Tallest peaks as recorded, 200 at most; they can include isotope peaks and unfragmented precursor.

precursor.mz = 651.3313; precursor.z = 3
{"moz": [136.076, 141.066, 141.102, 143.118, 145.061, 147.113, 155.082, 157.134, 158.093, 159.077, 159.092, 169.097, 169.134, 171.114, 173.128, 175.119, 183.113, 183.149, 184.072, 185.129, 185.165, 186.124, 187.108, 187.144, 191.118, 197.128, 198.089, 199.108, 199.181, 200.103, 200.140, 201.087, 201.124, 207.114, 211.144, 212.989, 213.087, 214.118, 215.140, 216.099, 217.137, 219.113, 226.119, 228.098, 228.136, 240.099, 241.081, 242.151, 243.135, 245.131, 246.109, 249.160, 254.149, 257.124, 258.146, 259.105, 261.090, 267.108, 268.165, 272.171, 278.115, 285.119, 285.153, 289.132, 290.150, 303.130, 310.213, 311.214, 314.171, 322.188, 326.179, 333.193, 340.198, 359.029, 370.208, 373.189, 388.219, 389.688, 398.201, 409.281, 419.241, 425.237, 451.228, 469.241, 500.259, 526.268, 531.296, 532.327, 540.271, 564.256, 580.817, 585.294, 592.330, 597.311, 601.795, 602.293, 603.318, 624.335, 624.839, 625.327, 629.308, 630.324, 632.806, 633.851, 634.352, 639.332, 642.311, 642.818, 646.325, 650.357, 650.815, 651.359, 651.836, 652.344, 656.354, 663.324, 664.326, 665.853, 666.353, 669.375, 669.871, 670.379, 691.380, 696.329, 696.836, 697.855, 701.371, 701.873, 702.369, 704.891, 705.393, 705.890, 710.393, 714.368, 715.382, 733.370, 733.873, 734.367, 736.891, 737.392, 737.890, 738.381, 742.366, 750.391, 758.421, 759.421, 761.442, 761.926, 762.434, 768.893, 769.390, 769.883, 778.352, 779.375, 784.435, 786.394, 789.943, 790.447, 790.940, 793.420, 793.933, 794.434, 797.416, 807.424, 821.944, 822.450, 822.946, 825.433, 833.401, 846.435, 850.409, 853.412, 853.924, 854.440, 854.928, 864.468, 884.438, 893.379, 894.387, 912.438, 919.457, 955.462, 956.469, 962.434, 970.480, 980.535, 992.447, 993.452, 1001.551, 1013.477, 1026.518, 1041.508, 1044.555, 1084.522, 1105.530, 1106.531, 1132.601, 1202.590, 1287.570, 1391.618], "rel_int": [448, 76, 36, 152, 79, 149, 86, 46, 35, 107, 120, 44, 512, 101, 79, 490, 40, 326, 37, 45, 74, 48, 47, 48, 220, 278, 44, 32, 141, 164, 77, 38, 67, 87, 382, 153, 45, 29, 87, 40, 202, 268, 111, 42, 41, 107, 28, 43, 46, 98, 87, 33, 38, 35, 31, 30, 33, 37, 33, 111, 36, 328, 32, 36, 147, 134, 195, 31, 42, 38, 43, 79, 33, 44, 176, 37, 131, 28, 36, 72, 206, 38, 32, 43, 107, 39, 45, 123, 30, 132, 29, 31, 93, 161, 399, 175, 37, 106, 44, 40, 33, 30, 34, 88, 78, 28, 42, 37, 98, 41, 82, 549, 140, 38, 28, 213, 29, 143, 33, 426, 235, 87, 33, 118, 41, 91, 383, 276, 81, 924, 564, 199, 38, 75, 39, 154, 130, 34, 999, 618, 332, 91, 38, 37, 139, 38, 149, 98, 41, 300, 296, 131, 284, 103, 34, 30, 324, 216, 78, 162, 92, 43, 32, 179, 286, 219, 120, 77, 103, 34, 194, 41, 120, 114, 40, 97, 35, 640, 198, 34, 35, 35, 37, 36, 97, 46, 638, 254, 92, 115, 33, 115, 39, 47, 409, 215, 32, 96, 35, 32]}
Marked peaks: y1 +R = 175.12, y3 +IM = 419.24, y4 +L = 532.33, y6 +PE = 758.42, y9^2 +VM[Oxidation]R = 580.82, y10^2 +S = 624.34, y11^2 +M[Oxidation] = 697.86, y12^2 +A = 733.37, y13^2 +A = 768.89, y14^2 +I = 825.43, b2 +SG = 145.06, b3 +T = 246.11, b4 +G = 303.13, y1-NH3 = 158.09, y2-NH3 = 289.13, y5-H2O^2 = 322.19, y11-CH4SO^2 = 665.85, y12-CH4SO^2 = 701.37, y13-CH4SO^2 = 736.89, b3-H2O = 228.10, b4-H2O = 285.12, b5-H2O = 398.20, b6-H2O = 469.24, b7-H2O = 540.27, y10^2 M+1 = 624.84, y11-CH4SO^2 M+1 = 666.35, y12-CH4SO^2 M+1 = 701.87, y12-CH4SO^2 M+2 = 702.37, y12^2 M+1 = 733.87, y13-CH4SO^2 M+1 = 737.39, y13-CH4SO^2 M+2 = 737.89, y6 M+1 = 759.42, y13^2 M+1 = 769.39
Top hit: SGTGIAAM[Oxidation]SVM[Oxidation]RPELIMR
Confidence: 90%
Alternative assignments: nothing close
Modifications: oxidation on M8 and oxidation on M11
Elemental formula: C80H142N24O26S3
Calculated mass: 1950.9689 Da
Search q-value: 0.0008
Neutral mass: 1950.972 Da

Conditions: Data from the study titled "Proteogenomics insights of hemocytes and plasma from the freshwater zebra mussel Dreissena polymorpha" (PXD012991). Origin (species): Dreissena polymorpha. The proteins underwent trypsin digestion. Data were collected on Q Exactive.